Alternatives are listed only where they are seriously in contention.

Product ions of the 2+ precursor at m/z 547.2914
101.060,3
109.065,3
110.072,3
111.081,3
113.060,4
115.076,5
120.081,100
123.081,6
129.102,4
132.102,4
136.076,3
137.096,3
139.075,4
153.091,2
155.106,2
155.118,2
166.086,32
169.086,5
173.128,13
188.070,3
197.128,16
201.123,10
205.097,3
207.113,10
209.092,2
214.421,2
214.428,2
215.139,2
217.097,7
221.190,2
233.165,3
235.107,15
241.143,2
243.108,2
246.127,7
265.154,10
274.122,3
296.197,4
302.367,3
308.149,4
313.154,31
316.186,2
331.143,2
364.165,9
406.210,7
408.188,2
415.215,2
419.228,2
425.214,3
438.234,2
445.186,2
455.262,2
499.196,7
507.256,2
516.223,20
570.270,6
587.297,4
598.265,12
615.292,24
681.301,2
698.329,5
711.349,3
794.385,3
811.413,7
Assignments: 166.086 is y1 | 265.154 is y2 | 274.122 is b2 | 331.143 is b3 | 445.186 is b4 | 516.223 is b5 | 615.292 is b6 | 499.196 is b5-NH3 | 598.265 is b6-NH3 | 711.349 is b7-NH3 | 811.413 is b8-H2O | 246.127 is a2 | 587.297 is a6 | 173.128 is internal-TV-CO | 197.128 is internal-IT-H2O | 201.123 is internal-TV | 215.139 is internal-IT | 243.108 is internal-GNA | 120.081 is Imm-F
Top hit: C(cam)LGNAVITVF, 0.99
Modifications: carbamidomethylation on C1
Formula: C49H80N12O14S
Theoretical neutral mass: 1092.5638 Da
Intensity explained: 58%
Bonds covered: 7 of 9
Neutral mass: 1092.568 Da
Termini: one end was not made by the enzyme

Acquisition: The sample under study is from Legionella pneumophila. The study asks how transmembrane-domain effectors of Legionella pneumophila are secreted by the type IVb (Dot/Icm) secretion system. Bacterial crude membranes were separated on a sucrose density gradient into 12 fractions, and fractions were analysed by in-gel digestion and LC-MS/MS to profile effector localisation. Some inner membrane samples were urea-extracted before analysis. The protease here was trypsin. Measured on Q Exactive (HCD).